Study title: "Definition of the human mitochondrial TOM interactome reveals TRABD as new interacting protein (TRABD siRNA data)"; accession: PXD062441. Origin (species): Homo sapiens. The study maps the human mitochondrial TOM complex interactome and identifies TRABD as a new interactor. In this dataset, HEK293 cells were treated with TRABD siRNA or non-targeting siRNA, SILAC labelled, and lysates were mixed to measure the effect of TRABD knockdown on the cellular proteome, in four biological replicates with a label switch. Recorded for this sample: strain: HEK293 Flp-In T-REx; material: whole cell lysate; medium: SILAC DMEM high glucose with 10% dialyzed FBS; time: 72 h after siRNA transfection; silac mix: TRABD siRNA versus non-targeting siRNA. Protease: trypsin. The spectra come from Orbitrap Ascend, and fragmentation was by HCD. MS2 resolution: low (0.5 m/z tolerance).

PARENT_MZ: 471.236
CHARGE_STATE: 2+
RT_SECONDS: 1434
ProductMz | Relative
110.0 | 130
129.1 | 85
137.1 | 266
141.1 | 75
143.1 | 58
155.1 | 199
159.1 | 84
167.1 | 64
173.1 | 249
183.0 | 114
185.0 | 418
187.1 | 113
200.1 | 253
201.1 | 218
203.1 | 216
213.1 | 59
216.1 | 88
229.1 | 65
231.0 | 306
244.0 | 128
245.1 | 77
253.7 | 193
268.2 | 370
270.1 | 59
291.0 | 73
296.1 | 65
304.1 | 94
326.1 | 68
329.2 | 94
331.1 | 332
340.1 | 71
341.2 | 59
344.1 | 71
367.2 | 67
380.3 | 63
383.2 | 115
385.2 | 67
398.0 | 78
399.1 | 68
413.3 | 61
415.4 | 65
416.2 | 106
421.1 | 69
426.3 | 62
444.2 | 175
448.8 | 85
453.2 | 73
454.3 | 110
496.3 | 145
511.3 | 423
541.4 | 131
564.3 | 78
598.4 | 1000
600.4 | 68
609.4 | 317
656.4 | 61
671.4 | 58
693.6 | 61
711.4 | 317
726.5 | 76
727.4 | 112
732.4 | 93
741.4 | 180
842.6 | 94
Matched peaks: 155.1 is y1 | 268.2 is y2 | 383.2 is y3 | 454.3 is y4 | 511.3 is y5 | 598.4 is y6 | 711.4 is y7 | 231.0 is b2 | 344.1 is b3 | 137.1 is y1-H2O | 213.1 is b2-H2O | 326.1 is b3-H2O | 656.4 is b7-H2O | 203.1 is a2
Best candidate: DDLSGADIK(+8)
Match confidence: 99%
Modified residues: a heavy SILAC label on K9; Elemental formula: C32[13C]6H64N8[15N]2O17; Theoretical neutral mass: 940.4593 Da; Intensity explained: 39%; Bonds covered: 7 of 8; Protein: 26S proteasome regulatory subunit 4 (PSMC1, P62191); Position in protein: 388-396; Precursor neutral mass: 940.457 Da; Residues whose order the peaks leave open: none